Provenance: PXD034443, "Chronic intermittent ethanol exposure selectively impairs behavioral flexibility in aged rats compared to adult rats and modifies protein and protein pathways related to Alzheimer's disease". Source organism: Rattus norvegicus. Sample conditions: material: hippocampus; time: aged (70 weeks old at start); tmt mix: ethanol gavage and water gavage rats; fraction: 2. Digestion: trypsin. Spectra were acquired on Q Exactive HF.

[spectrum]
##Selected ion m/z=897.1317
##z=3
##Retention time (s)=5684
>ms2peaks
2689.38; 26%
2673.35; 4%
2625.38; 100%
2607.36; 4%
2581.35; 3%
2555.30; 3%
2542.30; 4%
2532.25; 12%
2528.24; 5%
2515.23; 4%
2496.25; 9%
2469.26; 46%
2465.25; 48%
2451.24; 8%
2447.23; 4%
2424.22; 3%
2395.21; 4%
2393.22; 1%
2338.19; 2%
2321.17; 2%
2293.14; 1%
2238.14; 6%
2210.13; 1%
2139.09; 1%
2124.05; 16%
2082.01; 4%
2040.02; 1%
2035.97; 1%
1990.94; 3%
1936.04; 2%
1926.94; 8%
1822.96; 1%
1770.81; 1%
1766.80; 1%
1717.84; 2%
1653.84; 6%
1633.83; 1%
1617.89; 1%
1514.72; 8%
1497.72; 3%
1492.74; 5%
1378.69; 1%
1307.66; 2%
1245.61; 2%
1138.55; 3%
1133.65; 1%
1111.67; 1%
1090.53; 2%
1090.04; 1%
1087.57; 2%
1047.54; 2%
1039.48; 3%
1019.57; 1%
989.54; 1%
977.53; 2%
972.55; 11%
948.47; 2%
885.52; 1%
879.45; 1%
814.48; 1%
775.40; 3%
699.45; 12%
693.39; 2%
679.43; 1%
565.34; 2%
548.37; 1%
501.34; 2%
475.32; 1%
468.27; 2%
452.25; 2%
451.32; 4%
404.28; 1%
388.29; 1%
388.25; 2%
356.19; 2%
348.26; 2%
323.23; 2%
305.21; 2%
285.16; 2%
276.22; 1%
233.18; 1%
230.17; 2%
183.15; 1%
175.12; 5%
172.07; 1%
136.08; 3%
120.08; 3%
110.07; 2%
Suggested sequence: (tmtpro)-M(ox)LPTIIADNAGYDSADLVAQLR with a sodium ion in place of a proton (+21.982 Da) (unlocalised)
Chance of being right: 0.40
Next best: another sequence or form [0.60]
Matched peaks: {"precursor": 2689.38, "y6": 699.45, "y9": 972.55, "y18": 1926.94, "b13-CH4SO": 1653.84, "y21": 2238.14, "y1": 175.12, "y14": 1492.74, "b16": 1990.94, "immonium Y": 136.08, "intact tag": 305.21, "y10": 1087.57, "y12": 1307.66, "b1": 452.25, "b2": 565.34, "b20-CH4SO": 2338.19, "b2-CH4SO": 501.34, "b13": 1717.84, "b18-CH4SO": 2139.09, "y13": 1378.69, "b17-CH4SO": 2040.02, "y7": 814.48, "b8-CH4SO": 1133.65, "y8": 885.52, "b19-CH4SO": 2210.13}